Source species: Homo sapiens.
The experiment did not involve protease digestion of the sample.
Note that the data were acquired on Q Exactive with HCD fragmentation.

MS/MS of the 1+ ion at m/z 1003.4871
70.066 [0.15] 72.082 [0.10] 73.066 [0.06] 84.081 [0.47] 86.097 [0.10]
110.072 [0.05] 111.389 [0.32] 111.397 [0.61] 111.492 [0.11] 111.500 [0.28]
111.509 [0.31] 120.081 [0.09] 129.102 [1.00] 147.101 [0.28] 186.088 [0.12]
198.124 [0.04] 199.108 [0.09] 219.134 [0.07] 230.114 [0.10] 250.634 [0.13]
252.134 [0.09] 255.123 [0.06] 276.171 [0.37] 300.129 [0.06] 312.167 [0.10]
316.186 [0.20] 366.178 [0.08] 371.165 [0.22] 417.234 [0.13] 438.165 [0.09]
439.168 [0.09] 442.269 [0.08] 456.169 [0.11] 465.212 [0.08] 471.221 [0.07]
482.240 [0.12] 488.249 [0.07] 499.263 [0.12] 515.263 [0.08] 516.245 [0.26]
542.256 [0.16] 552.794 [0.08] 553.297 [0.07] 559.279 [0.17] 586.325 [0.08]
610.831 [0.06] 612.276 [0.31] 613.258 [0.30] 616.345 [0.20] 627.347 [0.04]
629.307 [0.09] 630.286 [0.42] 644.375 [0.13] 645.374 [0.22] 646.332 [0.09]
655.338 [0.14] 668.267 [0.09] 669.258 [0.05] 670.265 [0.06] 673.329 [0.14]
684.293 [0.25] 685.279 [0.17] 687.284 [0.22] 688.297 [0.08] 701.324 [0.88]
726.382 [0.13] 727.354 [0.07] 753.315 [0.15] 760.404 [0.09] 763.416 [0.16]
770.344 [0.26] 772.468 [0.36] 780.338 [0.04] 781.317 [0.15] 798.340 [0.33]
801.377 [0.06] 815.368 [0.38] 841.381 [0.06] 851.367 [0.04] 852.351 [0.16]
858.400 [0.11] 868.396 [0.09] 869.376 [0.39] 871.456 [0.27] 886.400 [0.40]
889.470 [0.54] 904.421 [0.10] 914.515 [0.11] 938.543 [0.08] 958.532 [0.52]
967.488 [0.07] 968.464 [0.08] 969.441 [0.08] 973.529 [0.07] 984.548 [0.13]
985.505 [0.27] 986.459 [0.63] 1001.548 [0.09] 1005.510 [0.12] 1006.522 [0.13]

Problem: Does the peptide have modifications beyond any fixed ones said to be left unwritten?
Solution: Reportable modification: yes; cyclisation to pyroglutamate on the N-terminus.

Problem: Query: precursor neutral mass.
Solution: Result 1002.480 Da; calc: (m/z − 1.00728) × 1.

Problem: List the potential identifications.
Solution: (-17.03)-QEFKNANAV
Posterior probability: 99%

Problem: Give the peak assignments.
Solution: 72.082 = imm V, 84.081 = imm K-NH3, 120.081 = imm F, 300.129 = int(NAN), 371.165 = int(NANA), 471.221 = y5-NH3, 488.249 = y5, 516.245 = b4, 612.276 = b5-H2O, 613.258 = b5-NH3, 616.345 = y6, 630.286 = b5, 673.329 = a6, 684.293 = b6-NH3, 701.324 = b6, 763.416 = y7, 798.340 = b7-NH3, 815.368 = b7, 868.396 = b8-H2O, 869.376 = b8-NH3, 886.400 = b8, 986.459 = prec-NH3

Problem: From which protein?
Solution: DnaJ homolog subfamily C member 7 (DNAJC7, Q99615), residues 134 to 142.

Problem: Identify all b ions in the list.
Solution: b4, b5, b6, b7 and b8.

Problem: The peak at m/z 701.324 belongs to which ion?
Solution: Assignment for m/z 701.324: b6, i.e. the first 6 residues (QEFKNA), charge 1+.

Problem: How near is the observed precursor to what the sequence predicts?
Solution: Expected m/z 1003.4843; deviation +2.8 ppm.